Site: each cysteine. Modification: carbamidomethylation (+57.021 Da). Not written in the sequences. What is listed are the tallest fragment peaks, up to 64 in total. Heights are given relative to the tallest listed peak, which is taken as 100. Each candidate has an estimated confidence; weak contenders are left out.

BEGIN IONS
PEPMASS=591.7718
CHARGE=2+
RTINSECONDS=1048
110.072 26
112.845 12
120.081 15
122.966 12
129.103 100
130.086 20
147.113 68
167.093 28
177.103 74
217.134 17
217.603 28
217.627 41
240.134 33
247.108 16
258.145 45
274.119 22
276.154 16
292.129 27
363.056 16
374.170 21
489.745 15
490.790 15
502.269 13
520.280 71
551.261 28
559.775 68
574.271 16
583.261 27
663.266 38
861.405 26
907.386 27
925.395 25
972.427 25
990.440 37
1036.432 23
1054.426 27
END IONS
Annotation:
mz,ion
147.11,y1 +K
276.15,y2 +E
520.28,y4 +PF
925.40,y7 +M[Oxidation]EE
258.15,b2 +KE
663.27,b5 +M[Oxidation]EE
907.39,b7 +PF
1036.43,b8 +E
129.10,y1-H2O
130.09,y1-NH3
502.27,y4-H2O
861.41,y7-CH4SO
990.44,y8-CH4SO
240.13,b2-H2O
972.43,b8-CH4SO
559.78,precursor-CH4SO++
583.26,precursor-NH3++
374.17,internal-EPF
120.08,immonium F
Top hit: KEM[Oxidation]EEPFEK 99%
Modifications: oxidation on M3
Elemental formula: C51H79N11O19S
Monoisotopic mass: 1181.5274 Da
Matched intensity: 63%
Taxon: Homo sapiens
Observed mass: 1181.529 Da
Specificity: one end was not made by the enzyme
Order not fixed by the main ion series: K1-E2, M3-E5, P6-F7

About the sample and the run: The sample was taken from Homo sapiens. The digest was prepared with trypsin. Recorded with HCD fragmentation (instrument: Q Exactive).